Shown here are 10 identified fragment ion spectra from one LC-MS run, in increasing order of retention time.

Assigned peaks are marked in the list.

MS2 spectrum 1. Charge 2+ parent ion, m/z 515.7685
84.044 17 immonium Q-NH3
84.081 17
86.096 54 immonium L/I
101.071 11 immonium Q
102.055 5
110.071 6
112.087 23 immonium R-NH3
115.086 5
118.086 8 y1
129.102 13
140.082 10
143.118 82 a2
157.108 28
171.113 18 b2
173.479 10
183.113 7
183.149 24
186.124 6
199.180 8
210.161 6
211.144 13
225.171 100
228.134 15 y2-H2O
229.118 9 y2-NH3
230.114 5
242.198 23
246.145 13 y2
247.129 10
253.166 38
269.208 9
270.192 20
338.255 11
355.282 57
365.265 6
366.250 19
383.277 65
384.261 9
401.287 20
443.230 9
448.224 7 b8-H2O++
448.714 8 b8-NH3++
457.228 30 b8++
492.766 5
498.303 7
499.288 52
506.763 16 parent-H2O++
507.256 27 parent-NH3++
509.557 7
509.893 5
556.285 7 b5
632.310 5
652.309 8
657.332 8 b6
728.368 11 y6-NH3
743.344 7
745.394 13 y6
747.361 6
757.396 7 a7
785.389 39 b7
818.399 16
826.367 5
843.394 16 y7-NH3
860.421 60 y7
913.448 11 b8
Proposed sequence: GIDNRTQQV [99%]
Bond coverage: 6 of 8

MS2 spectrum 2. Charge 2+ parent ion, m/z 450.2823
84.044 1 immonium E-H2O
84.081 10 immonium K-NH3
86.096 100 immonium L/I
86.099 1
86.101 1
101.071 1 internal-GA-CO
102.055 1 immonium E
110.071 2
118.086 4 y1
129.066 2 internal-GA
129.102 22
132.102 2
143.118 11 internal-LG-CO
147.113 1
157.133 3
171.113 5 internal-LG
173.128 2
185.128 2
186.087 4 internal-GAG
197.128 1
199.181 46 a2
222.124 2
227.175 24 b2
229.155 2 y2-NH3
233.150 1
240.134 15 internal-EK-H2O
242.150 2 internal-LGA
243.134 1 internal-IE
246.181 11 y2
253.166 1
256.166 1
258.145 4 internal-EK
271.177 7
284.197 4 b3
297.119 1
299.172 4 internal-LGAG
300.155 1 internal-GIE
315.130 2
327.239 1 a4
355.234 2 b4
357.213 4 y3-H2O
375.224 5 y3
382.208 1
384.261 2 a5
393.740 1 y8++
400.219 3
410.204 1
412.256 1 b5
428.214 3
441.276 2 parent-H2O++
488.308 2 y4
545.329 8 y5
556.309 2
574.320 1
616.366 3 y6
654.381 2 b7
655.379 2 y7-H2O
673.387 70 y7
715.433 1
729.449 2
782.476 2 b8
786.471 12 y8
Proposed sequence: LLGAGIEKV [99%]
Bond coverage: 8 of 8

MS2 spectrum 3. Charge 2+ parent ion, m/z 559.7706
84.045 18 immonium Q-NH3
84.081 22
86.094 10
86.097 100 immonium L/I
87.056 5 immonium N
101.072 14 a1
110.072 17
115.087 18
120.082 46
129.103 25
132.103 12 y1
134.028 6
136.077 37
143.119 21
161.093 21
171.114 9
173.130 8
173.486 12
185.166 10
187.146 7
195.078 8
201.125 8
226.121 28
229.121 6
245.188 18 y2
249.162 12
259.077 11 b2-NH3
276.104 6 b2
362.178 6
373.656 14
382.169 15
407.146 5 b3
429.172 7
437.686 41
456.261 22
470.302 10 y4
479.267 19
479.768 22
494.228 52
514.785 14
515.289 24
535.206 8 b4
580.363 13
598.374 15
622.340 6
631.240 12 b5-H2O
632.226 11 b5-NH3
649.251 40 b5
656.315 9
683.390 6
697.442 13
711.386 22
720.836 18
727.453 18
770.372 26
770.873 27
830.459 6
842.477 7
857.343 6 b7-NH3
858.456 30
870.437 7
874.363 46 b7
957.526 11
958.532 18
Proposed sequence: QM[Oxidation]MQNPQIL [98%]
Bond coverage: 6 of 8

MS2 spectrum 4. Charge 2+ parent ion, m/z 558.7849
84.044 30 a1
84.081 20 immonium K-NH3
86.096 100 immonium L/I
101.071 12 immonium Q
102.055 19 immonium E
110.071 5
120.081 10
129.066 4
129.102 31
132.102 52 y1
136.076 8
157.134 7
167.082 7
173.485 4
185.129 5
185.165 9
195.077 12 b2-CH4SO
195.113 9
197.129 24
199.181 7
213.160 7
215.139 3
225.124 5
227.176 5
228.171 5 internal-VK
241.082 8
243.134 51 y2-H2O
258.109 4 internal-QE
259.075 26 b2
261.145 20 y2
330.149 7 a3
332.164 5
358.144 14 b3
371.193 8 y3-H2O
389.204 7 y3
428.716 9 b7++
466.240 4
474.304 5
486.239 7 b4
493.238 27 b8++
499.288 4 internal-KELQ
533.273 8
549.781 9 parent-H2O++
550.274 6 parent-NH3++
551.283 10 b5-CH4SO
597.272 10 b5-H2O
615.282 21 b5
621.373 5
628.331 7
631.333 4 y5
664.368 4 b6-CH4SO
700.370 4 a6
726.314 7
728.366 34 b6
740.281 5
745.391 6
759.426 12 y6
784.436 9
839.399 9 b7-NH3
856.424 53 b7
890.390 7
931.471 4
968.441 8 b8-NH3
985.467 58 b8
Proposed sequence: [Gln->pyro-Glu]-QM[Oxidation]VKELQEI [99%]
Bond coverage: 7 of 8

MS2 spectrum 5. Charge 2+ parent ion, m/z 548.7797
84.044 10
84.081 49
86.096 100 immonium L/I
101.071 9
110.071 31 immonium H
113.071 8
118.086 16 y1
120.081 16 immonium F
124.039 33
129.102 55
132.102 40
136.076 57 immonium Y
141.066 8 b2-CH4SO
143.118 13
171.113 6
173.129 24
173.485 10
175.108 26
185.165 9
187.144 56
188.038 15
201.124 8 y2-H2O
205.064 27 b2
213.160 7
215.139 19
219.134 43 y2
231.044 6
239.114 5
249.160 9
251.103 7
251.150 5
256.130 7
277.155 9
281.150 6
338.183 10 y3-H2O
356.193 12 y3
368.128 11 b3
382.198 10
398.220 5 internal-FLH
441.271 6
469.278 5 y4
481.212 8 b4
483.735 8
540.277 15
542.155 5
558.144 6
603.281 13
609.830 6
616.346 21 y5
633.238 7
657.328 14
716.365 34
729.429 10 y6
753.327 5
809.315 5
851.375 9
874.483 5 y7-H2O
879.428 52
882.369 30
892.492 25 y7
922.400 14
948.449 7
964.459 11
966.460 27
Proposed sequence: GM[Oxidation]YIFLHTV [99%]
Bond coverage: 7 of 8
Likely interfering peptide: KMDEVLYSI/2 at m/z 549.28, with y1 132.10, y3 382.20, b5 603.28, b6 716.37, b7 879.43, b8 966.46

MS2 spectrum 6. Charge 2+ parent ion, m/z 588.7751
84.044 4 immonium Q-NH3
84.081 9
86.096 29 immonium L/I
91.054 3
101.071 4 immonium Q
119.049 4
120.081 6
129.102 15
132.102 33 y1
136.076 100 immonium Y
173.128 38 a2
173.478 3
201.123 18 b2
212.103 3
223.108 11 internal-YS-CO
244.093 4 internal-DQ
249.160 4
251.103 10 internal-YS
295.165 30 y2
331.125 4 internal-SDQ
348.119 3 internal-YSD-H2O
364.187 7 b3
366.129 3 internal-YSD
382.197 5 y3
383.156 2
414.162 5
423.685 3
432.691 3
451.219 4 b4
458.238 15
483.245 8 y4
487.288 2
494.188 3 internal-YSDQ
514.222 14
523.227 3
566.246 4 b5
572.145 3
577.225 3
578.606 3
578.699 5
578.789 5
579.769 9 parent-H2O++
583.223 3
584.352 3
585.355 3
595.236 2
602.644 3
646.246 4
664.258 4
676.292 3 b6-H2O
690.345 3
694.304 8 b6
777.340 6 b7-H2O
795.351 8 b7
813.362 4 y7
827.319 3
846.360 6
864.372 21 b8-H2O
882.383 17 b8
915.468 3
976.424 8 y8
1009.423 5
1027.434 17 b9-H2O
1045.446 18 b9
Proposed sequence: SLYSDQTSYL [99%]
Bond coverage: 8 of 9

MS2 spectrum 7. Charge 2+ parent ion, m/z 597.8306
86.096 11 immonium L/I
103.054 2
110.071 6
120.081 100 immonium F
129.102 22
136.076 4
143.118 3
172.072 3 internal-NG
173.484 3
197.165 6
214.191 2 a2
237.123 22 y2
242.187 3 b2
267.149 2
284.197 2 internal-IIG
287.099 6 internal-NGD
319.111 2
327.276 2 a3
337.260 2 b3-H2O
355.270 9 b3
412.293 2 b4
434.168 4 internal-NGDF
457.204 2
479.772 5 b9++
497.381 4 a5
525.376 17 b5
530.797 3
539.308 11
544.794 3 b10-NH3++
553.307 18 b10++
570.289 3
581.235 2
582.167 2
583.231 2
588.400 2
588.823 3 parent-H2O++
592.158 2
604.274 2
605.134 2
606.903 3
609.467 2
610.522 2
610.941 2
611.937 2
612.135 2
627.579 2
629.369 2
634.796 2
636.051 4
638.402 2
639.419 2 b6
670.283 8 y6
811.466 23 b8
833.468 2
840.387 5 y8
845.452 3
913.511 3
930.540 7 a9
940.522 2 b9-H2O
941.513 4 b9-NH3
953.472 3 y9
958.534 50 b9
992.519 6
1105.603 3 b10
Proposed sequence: KIIGINGDFFA [99%]
Bond coverage: 8 of 10

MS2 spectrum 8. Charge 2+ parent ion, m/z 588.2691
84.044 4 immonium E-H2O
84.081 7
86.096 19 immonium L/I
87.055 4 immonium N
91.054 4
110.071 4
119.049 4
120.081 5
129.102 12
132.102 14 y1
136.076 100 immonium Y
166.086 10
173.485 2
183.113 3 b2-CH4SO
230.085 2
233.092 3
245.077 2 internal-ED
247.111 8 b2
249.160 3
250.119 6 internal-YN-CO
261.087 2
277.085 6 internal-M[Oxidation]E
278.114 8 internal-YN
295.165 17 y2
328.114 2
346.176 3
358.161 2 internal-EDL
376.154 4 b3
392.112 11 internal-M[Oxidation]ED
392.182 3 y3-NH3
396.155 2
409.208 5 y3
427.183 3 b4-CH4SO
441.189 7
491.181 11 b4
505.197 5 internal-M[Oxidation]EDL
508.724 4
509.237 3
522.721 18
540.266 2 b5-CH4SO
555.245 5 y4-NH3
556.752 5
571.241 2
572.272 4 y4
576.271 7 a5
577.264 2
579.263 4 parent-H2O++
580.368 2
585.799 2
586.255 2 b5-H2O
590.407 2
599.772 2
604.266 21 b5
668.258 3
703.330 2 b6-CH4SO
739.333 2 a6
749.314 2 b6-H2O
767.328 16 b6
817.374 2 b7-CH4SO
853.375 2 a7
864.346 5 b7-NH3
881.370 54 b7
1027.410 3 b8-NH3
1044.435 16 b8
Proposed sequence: VM[Oxidation]EDLYNYI [99%]
Bond coverage: 7 of 8

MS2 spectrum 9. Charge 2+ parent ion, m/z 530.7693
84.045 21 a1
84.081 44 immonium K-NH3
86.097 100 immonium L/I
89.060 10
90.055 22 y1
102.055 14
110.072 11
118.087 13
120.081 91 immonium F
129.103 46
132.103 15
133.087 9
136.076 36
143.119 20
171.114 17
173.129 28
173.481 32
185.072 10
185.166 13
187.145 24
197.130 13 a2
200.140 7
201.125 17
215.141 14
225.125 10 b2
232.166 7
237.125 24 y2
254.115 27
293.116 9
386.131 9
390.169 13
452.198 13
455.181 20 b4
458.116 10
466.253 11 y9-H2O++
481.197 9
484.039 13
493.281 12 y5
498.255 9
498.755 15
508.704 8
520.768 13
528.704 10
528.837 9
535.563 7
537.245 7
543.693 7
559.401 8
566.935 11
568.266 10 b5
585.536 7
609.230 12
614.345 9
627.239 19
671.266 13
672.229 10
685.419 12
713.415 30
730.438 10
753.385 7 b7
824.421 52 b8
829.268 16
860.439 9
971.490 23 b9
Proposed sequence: [Gln->pyro-Glu]-QLDDLKGAFA [99%]
Bond coverage: 6 of 9

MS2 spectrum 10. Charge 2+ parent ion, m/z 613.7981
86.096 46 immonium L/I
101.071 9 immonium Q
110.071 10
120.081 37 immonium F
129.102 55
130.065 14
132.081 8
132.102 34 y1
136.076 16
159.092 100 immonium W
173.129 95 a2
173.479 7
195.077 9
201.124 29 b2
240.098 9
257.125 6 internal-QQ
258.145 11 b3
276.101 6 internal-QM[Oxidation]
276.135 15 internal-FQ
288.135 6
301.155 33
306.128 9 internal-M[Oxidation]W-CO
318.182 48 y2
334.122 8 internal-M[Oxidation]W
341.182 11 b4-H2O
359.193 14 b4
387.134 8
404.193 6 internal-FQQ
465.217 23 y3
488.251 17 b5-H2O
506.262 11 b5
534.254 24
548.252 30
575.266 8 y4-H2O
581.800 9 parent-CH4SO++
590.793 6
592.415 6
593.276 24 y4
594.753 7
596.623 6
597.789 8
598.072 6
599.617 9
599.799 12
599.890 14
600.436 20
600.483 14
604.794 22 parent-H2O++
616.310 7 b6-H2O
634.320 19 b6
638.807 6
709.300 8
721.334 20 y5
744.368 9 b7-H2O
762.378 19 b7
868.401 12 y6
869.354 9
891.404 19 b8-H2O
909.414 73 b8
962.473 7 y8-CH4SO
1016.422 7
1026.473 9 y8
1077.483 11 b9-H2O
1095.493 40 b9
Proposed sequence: SLGTFQQM[Oxidation]WI [99%]
Bond coverage: 8 of 9

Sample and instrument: Species: Homo sapiens. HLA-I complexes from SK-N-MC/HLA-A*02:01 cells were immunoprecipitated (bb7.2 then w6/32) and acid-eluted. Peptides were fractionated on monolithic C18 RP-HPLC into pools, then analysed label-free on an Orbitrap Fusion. Conditions of this sample: run type: fraction series; strain: SK-N-MC expressing HLA-A*02:01; material: cells; health: Ewing sarcoma; treatment: interferon gamma; dose: 100 IU/mL; time: 24 h; extract: HLA class I peptides (bb7.2 immunoprecipitation); fraction: 9. Proteolytic digestion was not part of the sample preparation. Acquisition: HCD on Orbitrap Fusion.